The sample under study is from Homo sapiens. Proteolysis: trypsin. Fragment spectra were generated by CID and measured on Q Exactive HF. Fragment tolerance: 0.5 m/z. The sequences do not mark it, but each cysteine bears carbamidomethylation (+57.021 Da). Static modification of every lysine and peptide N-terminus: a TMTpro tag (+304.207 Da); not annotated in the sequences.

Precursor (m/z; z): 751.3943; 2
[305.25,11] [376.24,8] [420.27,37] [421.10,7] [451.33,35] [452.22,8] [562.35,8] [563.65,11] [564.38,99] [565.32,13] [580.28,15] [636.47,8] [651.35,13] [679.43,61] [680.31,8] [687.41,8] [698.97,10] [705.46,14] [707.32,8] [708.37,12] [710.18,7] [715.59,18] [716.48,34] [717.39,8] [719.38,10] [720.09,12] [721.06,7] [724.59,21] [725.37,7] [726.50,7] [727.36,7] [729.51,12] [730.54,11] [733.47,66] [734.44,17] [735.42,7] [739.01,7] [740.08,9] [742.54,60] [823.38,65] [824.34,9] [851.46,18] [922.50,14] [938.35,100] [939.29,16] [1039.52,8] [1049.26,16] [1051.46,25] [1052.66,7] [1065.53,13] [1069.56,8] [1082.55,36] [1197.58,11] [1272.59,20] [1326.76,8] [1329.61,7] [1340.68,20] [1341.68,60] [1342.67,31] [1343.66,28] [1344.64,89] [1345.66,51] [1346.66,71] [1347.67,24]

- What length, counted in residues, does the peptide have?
  Peptide length = 8 residues.

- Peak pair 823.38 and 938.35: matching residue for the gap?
  Gap: 114.97 | Match: aspartate (D) | Residue mass: 115.03

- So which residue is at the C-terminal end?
  The residue is lysine (K).

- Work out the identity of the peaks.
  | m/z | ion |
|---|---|
| 451.33 | y1 +K |
| 564.38 | y2 +L |
| 679.43 | y3 +D |
| 851.46 | y5 +GD |
| 922.50 | y6 +A |
| 1082.55 | y7 +C |
| 420.27 | b1 +D |
| 580.28 | b2 +C |
| 651.35 | b3 +A |
| 708.37 | b4 +G |
| 823.38 | b5 +D |
| 938.35 | b6 +D |
| 1051.46 | b7 +L |
| 1065.53 | y7-NH3 |
| 562.35 | b2-H2O |
| 742.54 | precursor-H2O++ |
| 421.10 | b1 13C |
| 452.22 | y1 13C |
| 565.32 | y2 13C |
| 680.31 | y3 13C |
| 824.34 | b5 13C |
| 939.29 | b6 13C |
| 1052.66 | b7 13C |

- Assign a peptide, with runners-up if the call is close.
  DCAGDDLK (99%)

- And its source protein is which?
  Chromatin assembly factor 1 subunit A (CHAF1A, Q13111), residues 695 to 702.

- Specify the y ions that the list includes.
  y1, y2, y3, y5, y6 and y7.

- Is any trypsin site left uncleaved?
  None were missed.